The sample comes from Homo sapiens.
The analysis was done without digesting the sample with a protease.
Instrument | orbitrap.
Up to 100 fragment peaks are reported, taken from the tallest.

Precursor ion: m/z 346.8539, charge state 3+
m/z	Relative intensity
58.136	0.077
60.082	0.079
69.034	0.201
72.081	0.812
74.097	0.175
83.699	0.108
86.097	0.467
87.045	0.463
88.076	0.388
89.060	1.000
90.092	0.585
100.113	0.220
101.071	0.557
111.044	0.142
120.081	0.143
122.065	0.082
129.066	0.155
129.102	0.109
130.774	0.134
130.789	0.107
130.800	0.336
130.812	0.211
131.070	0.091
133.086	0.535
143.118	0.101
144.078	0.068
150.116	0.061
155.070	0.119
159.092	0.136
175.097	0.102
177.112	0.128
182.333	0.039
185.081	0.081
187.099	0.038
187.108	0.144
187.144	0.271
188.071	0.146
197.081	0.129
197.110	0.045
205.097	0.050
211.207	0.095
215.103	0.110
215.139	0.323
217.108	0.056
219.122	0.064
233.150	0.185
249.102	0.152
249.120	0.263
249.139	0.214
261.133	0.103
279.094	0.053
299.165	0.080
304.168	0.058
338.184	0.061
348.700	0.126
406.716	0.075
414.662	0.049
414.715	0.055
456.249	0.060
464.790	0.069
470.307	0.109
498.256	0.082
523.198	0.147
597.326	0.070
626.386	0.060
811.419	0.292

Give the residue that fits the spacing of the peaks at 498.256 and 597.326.
The gap is 99.070, which matches valine (V), residue mass 99.068.

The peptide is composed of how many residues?
Residue count: 9.

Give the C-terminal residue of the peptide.
That is tryptophan (W).

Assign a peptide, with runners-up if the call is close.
{"GAVDVVRHW": "99%"}

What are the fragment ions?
[(72.08, "Imm-V"), (101.07, "a2"), (129.07, "b2"), (159.09, "Imm-W"), (205.10, "y1"), (299.17, "y4^2"), (304.17, "y7^3"), (348.70, "y5^2"), (498.26, "y3"), (597.33, "y4"), (811.42, "y6")]